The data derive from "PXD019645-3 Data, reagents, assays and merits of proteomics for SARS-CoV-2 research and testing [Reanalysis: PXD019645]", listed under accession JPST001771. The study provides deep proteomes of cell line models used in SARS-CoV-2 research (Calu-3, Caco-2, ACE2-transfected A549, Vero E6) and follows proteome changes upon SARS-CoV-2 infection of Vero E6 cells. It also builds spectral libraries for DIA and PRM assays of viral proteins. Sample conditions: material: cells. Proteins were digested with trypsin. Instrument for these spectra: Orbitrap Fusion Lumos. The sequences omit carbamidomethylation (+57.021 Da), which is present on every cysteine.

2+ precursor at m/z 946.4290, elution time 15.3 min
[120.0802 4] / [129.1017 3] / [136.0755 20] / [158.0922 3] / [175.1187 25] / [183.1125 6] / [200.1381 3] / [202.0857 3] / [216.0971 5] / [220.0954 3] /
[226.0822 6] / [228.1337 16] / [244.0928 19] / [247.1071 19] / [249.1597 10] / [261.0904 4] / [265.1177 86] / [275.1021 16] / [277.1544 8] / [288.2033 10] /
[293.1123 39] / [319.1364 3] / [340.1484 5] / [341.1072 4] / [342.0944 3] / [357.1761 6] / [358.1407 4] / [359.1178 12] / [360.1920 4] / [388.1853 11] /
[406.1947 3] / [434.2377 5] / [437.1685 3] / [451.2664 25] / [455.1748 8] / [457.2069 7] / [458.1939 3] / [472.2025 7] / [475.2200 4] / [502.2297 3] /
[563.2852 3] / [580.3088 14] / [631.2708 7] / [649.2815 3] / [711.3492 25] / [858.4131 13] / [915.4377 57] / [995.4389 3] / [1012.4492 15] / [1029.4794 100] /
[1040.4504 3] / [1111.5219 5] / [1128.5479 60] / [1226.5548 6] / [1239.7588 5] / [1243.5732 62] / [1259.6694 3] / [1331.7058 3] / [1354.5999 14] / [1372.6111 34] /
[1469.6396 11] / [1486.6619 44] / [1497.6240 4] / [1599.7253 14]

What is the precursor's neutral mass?
The calculation (m/z − 1.00728) × 2 returns 1890.843 Da.

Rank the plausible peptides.
EYLNEDVNGFMEYLR [very high, 99%]

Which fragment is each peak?
mz,ion
120.0802,imm(F)
136.0755,imm(Y)
158.0922,y1-NH3
175.1187,y1
200.1381,internal LN-CO
216.0971,internal NE-CO
226.0822,internal NE-H2O
228.1337,internal LN
244.0928,internal NE
249.1597,internal YL-CO
261.0904,internal ME
265.1177,a2
275.1021,b2-H2O
277.1544,internal YL
288.2033,y2
293.1123,b2
341.1072,internal NED-H2O
357.1761,internal LNE
359.1178,internal NED
388.1853,b3-H2O
406.1947,b3
434.2377,y3-NH3
451.2664,y3
472.2025,internal LNED
502.2297,b4-H2O
563.2852,y4-NH3
580.3088,y4
631.2708,b5-H2O
649.2815,b5
711.3492,y5
858.4131,y6
915.4377,y7
1012.4492,y8-NH3
1029.4794,y8
1111.5219,y9-NH3
1128.5479,y9
1226.5548,y10-NH3
1243.5732,y10
1354.5999,y11-H2O
1372.6111,y11
1469.6396,y12-NH3
1486.6619,y12